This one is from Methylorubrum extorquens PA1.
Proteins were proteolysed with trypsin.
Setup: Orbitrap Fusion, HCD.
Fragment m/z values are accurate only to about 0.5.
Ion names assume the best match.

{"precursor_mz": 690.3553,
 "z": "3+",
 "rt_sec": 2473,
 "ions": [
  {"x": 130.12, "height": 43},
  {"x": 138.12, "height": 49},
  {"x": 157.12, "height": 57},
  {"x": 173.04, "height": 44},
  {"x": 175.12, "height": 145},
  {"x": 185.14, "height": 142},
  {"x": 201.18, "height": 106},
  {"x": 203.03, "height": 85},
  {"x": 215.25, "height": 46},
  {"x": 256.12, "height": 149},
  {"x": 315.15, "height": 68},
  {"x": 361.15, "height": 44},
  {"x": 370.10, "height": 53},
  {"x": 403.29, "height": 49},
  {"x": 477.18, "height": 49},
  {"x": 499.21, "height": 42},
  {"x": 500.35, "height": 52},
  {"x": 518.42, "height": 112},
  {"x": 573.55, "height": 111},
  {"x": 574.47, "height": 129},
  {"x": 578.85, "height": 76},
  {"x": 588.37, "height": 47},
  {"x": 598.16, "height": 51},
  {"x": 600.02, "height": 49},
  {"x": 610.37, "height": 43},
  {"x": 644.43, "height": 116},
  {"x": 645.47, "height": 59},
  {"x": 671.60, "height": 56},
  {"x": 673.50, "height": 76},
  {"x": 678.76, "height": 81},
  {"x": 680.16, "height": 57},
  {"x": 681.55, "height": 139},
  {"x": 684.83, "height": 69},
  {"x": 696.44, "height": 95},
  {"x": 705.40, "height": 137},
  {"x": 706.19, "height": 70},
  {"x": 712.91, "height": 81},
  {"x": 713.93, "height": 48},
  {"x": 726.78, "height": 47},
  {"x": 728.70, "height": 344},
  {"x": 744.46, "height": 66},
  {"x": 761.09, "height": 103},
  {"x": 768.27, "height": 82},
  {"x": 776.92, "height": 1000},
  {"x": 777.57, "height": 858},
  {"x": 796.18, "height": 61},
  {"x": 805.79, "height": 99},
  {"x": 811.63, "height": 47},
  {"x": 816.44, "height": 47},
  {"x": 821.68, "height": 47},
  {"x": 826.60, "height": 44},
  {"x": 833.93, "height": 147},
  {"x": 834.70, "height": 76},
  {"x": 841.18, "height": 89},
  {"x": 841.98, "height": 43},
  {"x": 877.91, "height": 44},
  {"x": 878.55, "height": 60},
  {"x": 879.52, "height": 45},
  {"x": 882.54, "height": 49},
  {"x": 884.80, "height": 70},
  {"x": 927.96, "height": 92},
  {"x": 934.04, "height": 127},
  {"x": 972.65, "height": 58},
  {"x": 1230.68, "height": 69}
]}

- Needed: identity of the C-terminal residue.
  The residue is lysine (K).

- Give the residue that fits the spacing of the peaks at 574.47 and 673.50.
  It works out to 99.03, which fits valine (V) (residue mass 99.07).

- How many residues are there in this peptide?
  19 residues long.

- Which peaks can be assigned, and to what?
  130.12: y1-NH3
175.12: a2
185.14: b2-H2O
203.03: b2
256.12: b3-H2O
403.29: b4
499.21: b5-H2O
518.42: y14 3+
574.47: y5
673.50: y6
680.16: y12 2+
728.70: y13 2+
744.46: y7
776.92: y14 2+
833.93: y15 2+
934.04: y17 2+
972.65: y9
1230.68: y11

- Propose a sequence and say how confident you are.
  TTAENPPQEEDLAVATVRK
Posterior probability: 0.99
Alternative assignments: none

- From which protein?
  Aspartate ammonia-lyase (KEC54_22300, A0AAX3WC87), residues 84 to 102 (not unique: other genes encoding it, 1).

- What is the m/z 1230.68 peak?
  The peak at m/z 1230.68 belongs to y11, i.e. the last 11 residues (EEDLAVATVRK), charge 1+.

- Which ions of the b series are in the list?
  b2 and b4.

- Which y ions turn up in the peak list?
  y5, y6, y7, y9, y11, y12, y13, y14, y15 and y17.